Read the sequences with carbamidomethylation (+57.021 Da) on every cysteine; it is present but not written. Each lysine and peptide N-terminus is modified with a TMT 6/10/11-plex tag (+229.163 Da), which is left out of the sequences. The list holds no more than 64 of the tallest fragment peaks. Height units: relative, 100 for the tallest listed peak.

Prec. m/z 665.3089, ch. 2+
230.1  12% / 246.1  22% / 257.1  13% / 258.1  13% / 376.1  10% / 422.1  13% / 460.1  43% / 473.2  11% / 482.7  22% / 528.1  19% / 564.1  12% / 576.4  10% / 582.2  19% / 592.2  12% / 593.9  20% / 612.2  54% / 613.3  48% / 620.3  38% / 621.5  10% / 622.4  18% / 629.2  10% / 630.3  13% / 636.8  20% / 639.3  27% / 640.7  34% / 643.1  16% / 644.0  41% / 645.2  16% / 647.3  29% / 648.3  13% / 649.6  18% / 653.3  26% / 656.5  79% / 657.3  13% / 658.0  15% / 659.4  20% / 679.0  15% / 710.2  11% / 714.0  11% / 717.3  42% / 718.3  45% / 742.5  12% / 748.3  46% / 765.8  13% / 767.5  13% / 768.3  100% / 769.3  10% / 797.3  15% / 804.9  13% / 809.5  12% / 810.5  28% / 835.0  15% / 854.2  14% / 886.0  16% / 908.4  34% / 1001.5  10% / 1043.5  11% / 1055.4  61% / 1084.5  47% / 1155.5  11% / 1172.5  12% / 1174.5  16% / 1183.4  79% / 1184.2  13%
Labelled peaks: y3 422.1, y4 582.2, y5 710.2, y8 1043.5, b3 473.2, b4 620.3, b5 748.3, b6 908.4, b7 1055.4, b8 1183.4, y2-H2O 257.1, y2-NH3 258.1, a8 1155.5, prec-H2O^2 656.5, b8 13C 1184.2
Peptide matches:
1. GADFQCFQQ (confidence 99%)
PTMs: only the fixed ones; Chemical formula: C55[13C]4H85N14[15N]O18S; Monoisotopic mass: 1328.6022 Da; Share of listed intensity explained: 29%; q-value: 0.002; Protein: Collagen alpha-1(XVIII) chain (COL18A1, P39060); Termini: one end was not made by the enzyme

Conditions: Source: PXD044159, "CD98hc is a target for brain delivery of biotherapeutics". Origin (species): Homo sapiens. The study engineers an Fc-based transport vehicle binding CD98hc (SLC3A2) to carry antibodies across the blood-brain barrier, and characterises its kinetics and biodistribution in knock-in mice and cynomolgus monkeys. These runs are TMT-multiplexed proteomics of isolated brain vessels (capillaries), likely used to profile membrane transporter targets such as CD98hc at the blood-brain barrier. The runs are two TMT sets, each split into 8 high-pH fractions. Digestion enzyme: trypsin. The mass spectrometer used was Orbitrap Fusion, with CID as the fragmentation method. Fragment tolerance: 0.5 m/z.